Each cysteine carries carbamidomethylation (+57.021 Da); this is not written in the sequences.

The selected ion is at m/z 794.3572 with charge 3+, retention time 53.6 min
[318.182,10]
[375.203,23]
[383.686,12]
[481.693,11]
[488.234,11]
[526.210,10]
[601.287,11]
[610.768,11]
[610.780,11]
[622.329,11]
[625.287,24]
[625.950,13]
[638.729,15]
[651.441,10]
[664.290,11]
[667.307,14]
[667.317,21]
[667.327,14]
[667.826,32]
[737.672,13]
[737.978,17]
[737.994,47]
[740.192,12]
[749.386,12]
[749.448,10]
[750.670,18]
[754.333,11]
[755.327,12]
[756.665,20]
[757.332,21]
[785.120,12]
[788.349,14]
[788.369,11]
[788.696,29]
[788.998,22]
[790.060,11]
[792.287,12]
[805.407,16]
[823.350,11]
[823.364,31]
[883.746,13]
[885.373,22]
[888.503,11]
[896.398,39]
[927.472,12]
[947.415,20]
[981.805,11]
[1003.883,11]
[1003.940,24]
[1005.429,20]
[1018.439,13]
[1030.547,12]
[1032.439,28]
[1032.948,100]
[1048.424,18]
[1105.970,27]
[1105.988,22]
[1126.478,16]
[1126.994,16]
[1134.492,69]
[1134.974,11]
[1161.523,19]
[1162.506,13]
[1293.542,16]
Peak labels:
y5	625.287
y6 +E	754.333
y7 +M	885.373
y8 +Y	1048.424
y9 +L	1161.523
y14++	896.398
y16++ +NT	1003.940
y17++ +G	1032.439
y18++ +F	1105.988
y19++ +G	1134.492
y19+++	756.665
b3 +LGF	318.182
b4 +G	375.203
b11++	610.780
b12++ +L	667.317
precursor-H2O+++	788.349
precursor-NH3+++	788.696
Sequence: LGFGNTFTNHMLYMEYDEAK
Match probability: 99%
Elemental formula: C107H153N25O33S2 | Monoisotopic mass: 2380.0504 Da | Error: -0.3 ppm | Matched intensity: 34% | Backbone bonds with an ion: 10 of 19 | Taxon: Candidatus Lokiarchaeum | Measured neutral mass: 2380.050 Da | Order taken from the database: N5-T6, F7-M11, Y16-K20

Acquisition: Source species: Candidatus Lokiarchaeum ossiferum. Mild formaldehyde crosslinking, detergent lysis, anti-Lokiactin or IgG magnetic-bead IP; on-bead LysC/trypsin digestion, C18 StageTips; nanoLC (Aurora C18, 60 min gradient) on timsTOF HT in DDA-PASEF mode; FragPipe label-free quantification. Conditions of this sample: material: formaldehyde-crosslinked cell lysate; treatment: IgG beads (control); extract: immunoprecipitation, on-bead digest. Protease: trypsin. The instrument used was timsTOF HT.